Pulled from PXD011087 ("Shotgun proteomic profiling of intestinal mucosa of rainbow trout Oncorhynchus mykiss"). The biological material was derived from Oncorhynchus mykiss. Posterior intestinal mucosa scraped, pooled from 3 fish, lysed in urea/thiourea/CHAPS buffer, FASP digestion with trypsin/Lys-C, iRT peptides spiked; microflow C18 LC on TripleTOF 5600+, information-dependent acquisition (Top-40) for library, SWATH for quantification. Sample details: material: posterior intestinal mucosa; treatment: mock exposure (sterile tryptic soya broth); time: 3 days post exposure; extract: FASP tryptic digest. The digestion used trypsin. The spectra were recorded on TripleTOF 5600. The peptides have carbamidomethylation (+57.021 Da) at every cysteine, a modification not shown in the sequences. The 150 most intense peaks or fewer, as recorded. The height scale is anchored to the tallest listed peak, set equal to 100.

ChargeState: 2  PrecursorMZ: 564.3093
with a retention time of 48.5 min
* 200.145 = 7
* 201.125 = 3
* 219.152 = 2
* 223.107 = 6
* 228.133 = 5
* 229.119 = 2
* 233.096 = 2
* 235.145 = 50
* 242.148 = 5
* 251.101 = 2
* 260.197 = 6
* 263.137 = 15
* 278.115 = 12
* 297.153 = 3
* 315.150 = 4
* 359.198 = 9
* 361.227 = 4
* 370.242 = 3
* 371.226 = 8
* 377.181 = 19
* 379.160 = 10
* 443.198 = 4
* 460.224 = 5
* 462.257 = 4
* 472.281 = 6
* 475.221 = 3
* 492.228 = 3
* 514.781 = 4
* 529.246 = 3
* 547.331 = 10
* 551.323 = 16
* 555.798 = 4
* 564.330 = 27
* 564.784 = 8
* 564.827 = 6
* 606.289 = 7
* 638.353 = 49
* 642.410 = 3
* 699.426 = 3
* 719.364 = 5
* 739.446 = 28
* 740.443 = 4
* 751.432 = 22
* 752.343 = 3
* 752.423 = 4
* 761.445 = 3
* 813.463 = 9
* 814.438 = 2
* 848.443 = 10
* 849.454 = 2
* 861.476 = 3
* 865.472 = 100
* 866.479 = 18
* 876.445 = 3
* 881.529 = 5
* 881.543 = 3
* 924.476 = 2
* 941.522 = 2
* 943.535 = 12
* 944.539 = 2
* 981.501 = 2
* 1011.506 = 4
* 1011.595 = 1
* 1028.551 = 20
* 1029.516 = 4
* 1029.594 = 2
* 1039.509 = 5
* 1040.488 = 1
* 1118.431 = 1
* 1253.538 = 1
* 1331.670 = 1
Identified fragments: y2 = 260.197; y4 = 551.323; y5 = 638.353; y6 = 751.432; y7 = 865.472; y8 = 1028.551; y8++ = 514.781; b2 = 263.137; b3 = 377.181; b8 = 981.501; y3-H2O = 370.242; y3-NH3 = 371.226; y7-NH3 = 848.443; y8-NH3 = 1011.506; a2 = 235.145; precursor-NH3++ = 555.798; int IS = 201.125; int SY-CO = 223.107; int NI = 228.133; int QL = 242.148; int SY = 251.101; int YN = 278.115; int SYQ = 379.160; y7-NH3 M+1 = 849.454; y7 M+1 = 866.479
Plausible peptides:
#1 VYNISYQLK: very high
PTMs: none
Precursor mass error: +1.6 ppm
Backbone bonds with an ion: 7 of 8
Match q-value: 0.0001
Protein match: Filamin A (flna, A0A8C7P4Z3)
Position in protein: 2559-2567
Observed mass: 1126.604 Da
Stretches of unproven order: Y6-Q7